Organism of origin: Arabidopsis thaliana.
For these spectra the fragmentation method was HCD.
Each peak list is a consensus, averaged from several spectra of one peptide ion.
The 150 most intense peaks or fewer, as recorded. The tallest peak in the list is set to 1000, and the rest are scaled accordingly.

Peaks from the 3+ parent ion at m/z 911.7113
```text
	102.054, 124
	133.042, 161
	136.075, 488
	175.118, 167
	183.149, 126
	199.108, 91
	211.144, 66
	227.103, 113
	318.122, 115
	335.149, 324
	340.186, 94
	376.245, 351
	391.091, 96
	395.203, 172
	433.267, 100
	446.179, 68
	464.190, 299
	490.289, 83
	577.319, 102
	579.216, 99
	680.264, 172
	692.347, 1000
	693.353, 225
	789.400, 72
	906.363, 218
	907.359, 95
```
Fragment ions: 175.118 (y1), 335.149 (y2), 464.190 (y3), 579.216 (y4), 680.264 (y5), 906.363 (y7), 376.245 (b1), 433.267 (b2), 490.289 (b3), 577.319 (b4), 692.347 (b5), 789.400 (b6), 318.122 (y2-NH3), 446.179 (y3-H2O), 183.149 (int(PL-CO)), 199.108 (int(PE-CO)), 211.144 (int(PL)), 227.103 (int(PE)), 340.186 (int(PLE)), 391.091 (int(C(+57.02)N(+0.98)D)), 102.054 (immonium E), 133.042 (immonium C(cam)), 136.075 (immonium Y), 693.353 (b5 isotope), 907.359 (y7 isotope)
Suggested sequence: (+304.21)-AGGSDPLEEYC(+57.02)N(+0.98)DNPETDEC(+57.02)R (prob. 0.50); alternatively (+304.21)-AGGSDPLEEYC(+57.02)NDN(+0.98)PETDEC(+57.02)R (prob. 0.45)
Same sequence; the site is what is uncertain.
Protein's organism: Arabidopsis thaliana